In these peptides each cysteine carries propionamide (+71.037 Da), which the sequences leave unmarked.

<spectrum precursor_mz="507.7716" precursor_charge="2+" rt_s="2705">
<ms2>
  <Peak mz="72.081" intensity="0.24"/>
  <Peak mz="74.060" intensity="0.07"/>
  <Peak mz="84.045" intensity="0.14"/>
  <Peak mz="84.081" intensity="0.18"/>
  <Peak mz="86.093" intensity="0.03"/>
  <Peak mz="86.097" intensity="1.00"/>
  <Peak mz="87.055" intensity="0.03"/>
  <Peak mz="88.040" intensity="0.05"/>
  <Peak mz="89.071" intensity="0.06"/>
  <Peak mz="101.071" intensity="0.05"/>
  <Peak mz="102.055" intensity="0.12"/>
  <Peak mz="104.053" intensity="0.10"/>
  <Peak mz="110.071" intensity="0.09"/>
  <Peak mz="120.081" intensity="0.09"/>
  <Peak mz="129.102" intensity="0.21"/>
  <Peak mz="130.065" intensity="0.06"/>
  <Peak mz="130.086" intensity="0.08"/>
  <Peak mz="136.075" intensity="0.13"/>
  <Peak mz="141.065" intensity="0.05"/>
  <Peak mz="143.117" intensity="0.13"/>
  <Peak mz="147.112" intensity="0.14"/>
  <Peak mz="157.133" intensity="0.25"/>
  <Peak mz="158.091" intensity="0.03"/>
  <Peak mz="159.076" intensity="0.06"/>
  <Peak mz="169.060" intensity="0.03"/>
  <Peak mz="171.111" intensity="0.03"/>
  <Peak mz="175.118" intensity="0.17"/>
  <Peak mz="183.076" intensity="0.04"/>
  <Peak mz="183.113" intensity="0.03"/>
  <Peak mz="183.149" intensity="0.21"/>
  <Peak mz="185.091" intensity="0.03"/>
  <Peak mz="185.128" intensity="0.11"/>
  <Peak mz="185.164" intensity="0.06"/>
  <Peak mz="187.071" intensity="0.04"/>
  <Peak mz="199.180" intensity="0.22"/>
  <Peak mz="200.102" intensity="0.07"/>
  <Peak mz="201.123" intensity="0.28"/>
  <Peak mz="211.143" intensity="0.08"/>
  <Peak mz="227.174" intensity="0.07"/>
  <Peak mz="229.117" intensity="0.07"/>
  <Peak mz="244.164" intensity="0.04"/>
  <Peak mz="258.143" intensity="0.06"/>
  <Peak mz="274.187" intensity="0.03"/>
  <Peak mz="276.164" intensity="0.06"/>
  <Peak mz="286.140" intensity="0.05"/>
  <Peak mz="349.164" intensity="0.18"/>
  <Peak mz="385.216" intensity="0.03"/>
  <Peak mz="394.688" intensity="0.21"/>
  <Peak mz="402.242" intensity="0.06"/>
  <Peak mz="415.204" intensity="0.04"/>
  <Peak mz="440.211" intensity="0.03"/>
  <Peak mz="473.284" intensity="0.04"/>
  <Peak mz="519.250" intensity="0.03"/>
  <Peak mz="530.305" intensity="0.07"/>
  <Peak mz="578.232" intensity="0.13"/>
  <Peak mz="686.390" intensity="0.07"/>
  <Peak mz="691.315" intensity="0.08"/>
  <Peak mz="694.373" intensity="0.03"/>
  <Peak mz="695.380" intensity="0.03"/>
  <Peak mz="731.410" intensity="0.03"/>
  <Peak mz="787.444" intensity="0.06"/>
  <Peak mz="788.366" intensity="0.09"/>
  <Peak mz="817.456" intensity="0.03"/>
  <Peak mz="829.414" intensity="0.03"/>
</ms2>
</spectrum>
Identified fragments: imm. L/I = 86.10, imm. N = 87.06, imm. D = 88.04, y1-NH3 = 158.09, y1 = 175.12, a2 = 199.18, b2 = 227.17, y2 = 349.16, y6++ = 394.69, internal PLND = 440.21, y4 = 578.23, y5 = 691.32, y6 = 788.37
Call: LLPLNDCR (confidence 0.98)
Explained intensity: 36%
Bonds covered: 5 of 7
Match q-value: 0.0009
Precursor neutral mass: 1013.529 Da
Residues whose order the peaks leave open: N5-D6

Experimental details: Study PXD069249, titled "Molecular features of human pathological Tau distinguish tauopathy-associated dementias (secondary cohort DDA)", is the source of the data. Origin (species): Homo sapiens. Conditions of this sample: material: brain tissue, Brodmann area 39; extract: sarkosyl-insoluble fraction; clinical group: corticobasal degeneration. Proteolytic enzyme: trypsin. MS2 spectra: HCD, acquired on Q Exactive HF.